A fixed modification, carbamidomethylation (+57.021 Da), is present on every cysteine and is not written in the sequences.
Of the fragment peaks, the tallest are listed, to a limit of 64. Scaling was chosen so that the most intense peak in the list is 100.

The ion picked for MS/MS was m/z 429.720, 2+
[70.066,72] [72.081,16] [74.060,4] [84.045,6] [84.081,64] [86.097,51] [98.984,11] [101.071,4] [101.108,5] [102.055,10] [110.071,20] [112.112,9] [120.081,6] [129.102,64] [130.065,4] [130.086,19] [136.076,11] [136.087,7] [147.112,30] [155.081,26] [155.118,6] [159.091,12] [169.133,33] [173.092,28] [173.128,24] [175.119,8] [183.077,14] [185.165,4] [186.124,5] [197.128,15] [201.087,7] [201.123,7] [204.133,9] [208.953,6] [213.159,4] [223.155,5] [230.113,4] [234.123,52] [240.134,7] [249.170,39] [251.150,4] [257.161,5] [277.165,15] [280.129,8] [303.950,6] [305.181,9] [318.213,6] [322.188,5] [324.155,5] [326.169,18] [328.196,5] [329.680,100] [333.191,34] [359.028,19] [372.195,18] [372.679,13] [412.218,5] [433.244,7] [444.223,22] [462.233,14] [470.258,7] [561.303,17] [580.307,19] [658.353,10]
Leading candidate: EAPVEWK - 0.99
Modified residues: none
Molecular formula: C40H59N9O12
Monoisotopic mass: 857.4283 Da
Bond coverage: 5 of 6
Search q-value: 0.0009
From protein: Obscurin (Obscn, A2AAJ9)
Species: Mus musculus
Assigned peaks: y1 (147.112), y2 (333.191), y3 (462.233), y4 (561.303), y5 (658.353), y5^2 (329.680), b2 (201.087), y1-H2O (129.102), y1-NH3 (130.086), y3-H2O (444.223), b2-H2O (183.077), b3-H2O (280.129), a1 (102.055), a2 (173.092), int(PVE) (326.169), immonium P (70.066), immonium V (72.081), immonium E-H2O (84.045), immonium K-NH3 (84.081), immonium K (101.108), immonium W (159.091)

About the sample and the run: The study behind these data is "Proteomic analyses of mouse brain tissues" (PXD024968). This one is from Mus musculus. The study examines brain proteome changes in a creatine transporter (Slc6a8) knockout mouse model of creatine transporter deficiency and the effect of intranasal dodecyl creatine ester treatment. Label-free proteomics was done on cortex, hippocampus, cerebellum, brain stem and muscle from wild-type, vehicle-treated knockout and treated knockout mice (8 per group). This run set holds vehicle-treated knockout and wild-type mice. Peptides were generated by digestion with trypsin. Which instrument and fragmentation? Q Exactive HF and HCD.